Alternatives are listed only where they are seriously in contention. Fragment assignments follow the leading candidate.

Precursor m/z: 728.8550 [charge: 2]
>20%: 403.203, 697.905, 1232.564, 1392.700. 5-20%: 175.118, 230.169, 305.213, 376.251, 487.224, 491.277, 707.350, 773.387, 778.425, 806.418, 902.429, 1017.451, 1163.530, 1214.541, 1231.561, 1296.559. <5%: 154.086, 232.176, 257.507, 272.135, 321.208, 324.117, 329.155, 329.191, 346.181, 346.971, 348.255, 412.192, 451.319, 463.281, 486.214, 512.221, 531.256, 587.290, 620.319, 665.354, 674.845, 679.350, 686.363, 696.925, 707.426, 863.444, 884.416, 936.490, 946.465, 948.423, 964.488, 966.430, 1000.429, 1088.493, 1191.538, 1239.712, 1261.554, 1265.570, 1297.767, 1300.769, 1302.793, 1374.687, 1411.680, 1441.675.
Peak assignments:
175.118	y1 +R
346.181	y3 +GN
966.430	y9
376.251	b1 +(tmtpro)-A
491.277	b2 +D
620.319	b3 +E
707.350	b4 +S
806.418	b5 +V
863.444	b6 +G
964.488	b7 +T
272.135	y2-NH3
329.155	y3-NH3
587.290	y6-CH4SO
773.387	y8-CH4SO
902.429	y9-CH4SO
948.423	y9-H2O
1017.451	y10-CH4SO
1265.570	b10-NH3
348.255	a1
463.281	a2
778.425	a5
936.490	a7
305.213	intact tag
Plausible peptides:
1. (tmtpro)-ADESVGTM(ox)GNR (almost certain, 99%)
Molecular formula: C51[13C]7H98N16[15N]2O23S; Calculated mass: 1455.6948 Da; Intensity explained: 29%; Bond coverage: 9 of 10; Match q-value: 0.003; Species: Mus musculus; Measured neutral mass: 1455.695 Da; Order not fixed by the main ion series: G9-N10

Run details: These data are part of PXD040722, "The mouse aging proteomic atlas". Taxonomy: Mus musculus. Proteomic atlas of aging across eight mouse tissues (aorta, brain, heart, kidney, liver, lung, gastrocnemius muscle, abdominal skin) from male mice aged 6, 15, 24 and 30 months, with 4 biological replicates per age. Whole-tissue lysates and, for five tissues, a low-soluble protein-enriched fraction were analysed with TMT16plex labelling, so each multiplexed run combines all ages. Experimental condition: strain: C57BL/6J; genotype: wild type; mixed in run: ages 6, 15, 24 and 30 months. Cleavage enzyme: trypsin. Run on Orbitrap Fusion Lumos.